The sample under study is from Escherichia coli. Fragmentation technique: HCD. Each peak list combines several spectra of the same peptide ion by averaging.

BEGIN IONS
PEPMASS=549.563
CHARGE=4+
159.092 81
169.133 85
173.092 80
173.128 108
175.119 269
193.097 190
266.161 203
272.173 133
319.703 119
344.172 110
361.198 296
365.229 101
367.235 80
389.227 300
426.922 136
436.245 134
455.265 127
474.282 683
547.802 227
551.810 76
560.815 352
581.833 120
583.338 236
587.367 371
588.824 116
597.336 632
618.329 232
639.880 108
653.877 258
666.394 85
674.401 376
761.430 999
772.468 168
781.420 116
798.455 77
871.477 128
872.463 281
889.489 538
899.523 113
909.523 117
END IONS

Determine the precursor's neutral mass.
The value is 2194.223 Da, the product of (m/z − 1.00728) and 4.

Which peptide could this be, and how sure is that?
1) HKVTSIDKANVLQSSILWR (99%)

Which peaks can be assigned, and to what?
- immonium W, 159.092
- y1+, 175.119
- b2+, 266.161
- y2-NH3+, 344.172
- y2+, 361.198
- b3+, 365.229
- b8++, 455.265
- y3+, 474.282
- b10++, 547.802
- y4+, 587.367
- b11-NH3++, 588.824
- b11++, 597.336
- b12++, 653.877
- b6+, 666.394
- y5+, 674.401
- y6+, 761.430
- b7+, 781.420
- y7-H2O+, 871.477
- y7-NH3+, 872.463
- y7+, 889.489
- b8+, 909.523

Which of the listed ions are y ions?
y1, y2, y3, y4, y5, y6 and y7.

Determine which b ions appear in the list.
b2, b3, b6, b7, b8, b10, b11 and b12.

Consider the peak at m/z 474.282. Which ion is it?
For m/z 474.282, the assignment is y3+: the last 3 residues (LWR), charge 1+.

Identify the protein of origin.
3-isopropylmalate dehydrogenase (leuB, P30125), residues 188 to 206.